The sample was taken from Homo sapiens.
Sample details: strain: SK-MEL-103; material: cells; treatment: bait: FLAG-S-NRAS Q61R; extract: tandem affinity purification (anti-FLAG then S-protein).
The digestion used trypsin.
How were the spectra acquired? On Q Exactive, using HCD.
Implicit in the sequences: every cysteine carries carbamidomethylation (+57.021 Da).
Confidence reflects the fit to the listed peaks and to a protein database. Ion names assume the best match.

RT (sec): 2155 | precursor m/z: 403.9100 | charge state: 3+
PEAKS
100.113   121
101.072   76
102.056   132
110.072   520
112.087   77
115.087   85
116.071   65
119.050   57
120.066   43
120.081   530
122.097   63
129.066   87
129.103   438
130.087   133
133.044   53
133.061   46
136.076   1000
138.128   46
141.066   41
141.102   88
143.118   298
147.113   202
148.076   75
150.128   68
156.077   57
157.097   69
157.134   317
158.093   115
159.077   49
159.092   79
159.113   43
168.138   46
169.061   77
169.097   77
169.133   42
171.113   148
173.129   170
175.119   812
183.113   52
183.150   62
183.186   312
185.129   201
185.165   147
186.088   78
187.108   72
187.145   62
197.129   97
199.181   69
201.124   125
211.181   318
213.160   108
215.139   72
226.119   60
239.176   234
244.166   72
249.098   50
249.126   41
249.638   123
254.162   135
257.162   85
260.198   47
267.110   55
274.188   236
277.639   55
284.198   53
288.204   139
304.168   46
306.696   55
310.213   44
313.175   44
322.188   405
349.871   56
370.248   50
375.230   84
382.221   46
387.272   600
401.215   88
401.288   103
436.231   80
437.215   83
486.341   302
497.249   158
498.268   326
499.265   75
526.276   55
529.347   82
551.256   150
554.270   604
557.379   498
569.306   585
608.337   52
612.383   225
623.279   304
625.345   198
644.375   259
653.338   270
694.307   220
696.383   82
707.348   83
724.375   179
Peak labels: 175.119 [y1 +R]; 274.188 [y2 +V]; 387.272 [y3 +L]; 486.341 [y4 +V]; 557.379 [y5 +A]; 254.162 [b2 +RP]; 382.221 [b3 +Q]; 497.249 [b4 +D]; 249.126 [b4++]; 554.270 [b5 +G]; 277.639 [b5++]; 653.338 [b6 +V]; 724.375 [b7 +A]; 158.093 [y1-NH3]; 257.162 [y2-NH3]; 370.248 [y3-NH3]; 707.348 [b7-NH3]; 526.276 [a5]; 625.345 [a6]; 696.383 [a7]; 284.198 [internal-AVL]; 101.072 [imm(Q)]; 112.087 [imm(R-NH3)]
Peptide candidates:
1. RPQDGVAVLVR [99%]
Modifications: none
Elemental formula: C52H92N18O15
Calculated mass: 1208.6990 Da
Error: +7.6 ppm
Cleavages seen: 9 of 10
Organism: Homo sapiens
Neutral mass: 1208.708 Da
Cleavage: one end was not made by the enzyme
Order not shown by the fragments: R1-P2